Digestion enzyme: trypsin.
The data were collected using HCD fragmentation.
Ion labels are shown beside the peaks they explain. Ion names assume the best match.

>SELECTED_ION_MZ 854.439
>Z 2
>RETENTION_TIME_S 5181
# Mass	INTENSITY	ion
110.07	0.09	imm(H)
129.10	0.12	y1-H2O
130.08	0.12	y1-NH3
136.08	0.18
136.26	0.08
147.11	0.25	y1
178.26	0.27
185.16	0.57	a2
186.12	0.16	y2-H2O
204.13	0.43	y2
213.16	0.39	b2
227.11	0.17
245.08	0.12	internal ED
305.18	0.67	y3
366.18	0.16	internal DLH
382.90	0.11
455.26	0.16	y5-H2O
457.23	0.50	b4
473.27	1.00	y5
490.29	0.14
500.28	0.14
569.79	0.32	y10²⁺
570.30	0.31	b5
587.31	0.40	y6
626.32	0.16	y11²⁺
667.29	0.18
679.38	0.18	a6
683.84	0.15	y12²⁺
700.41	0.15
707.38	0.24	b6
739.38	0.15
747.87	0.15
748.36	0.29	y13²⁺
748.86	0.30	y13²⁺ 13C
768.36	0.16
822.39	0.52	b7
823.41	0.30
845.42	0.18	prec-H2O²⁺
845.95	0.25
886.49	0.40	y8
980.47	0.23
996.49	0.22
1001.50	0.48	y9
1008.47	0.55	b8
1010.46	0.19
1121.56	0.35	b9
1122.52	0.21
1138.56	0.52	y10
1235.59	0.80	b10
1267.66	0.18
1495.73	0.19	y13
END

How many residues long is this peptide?
A total of 15 residues.

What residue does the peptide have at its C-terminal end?
Residue: lysine (K).

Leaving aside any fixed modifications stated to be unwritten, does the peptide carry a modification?
No.

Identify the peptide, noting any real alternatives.
VIEDLHDWINPATGK (prob. 99%)